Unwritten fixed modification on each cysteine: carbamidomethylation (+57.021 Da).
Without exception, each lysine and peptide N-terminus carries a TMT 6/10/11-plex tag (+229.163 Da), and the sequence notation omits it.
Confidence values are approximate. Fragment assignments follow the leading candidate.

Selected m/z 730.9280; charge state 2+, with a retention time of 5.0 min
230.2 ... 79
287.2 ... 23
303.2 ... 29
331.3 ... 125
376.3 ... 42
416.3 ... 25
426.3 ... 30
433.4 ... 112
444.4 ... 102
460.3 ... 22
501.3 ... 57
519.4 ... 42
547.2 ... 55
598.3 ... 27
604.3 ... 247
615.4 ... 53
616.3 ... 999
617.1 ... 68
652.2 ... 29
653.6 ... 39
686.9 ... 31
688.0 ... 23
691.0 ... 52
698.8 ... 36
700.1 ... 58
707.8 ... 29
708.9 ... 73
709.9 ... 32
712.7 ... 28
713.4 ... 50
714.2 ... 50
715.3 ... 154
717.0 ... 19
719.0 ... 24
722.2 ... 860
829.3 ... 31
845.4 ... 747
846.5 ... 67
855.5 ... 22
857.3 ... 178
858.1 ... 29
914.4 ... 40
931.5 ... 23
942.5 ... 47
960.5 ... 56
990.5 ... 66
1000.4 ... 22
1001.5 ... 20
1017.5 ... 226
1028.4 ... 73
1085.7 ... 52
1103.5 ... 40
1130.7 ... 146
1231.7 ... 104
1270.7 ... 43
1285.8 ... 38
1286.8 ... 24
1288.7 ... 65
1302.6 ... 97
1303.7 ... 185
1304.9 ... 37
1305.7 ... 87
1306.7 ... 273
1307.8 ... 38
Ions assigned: y1 +K 376.3 | y2 +G 433.4 | y3 +N 547.2 | y4 +G 604.3 | y6 +LQ 845.4 | y7 +D 960.5 | y8 +G 1017.5 | y9 +L 1130.7 | b1 +T 331.3 | b2 +L 444.4 | b3 +G 501.3 | b4 +D 616.3 | b6 +LQ 857.3 | b7 +G 914.4 | b8 +N 1028.4 | b9 +G 1085.7 | y5-NH3 715.3 | y7-H2O 942.5 | b2-H2O 426.3 | b4-H2O 598.3 | a1 303.2 | prec-H2O++ 722.2 | b4 iso1 617.1 | y6 iso1 846.5
Best candidate: TLGDLQGNGK
ID confidence: high, 99%
PTMs: only the fixed ones; Precursor mass error: +1.0 ppm; Share of listed intensity explained: 69%; Bond coverage: 8 of 9; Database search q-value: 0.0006; Cleavage: one end was not made by the enzyme; Residues the ladder does not order: L5-Q6

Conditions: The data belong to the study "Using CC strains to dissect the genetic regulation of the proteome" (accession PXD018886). The sample under study is from Mus musculus. Recorded for this sample: material: liver; strain: Collaborative Cross inbred strains (mixed); mixed: 10 Collaborative Cross mice of both sexes plus pooled reference channel. The proteins were cleaved with trypsin. Tandem mass spectra were obtained on Orbitrap Fusion Lumos by means of CID fragmentation. Fragment m/z values are accurate only to about 0.5.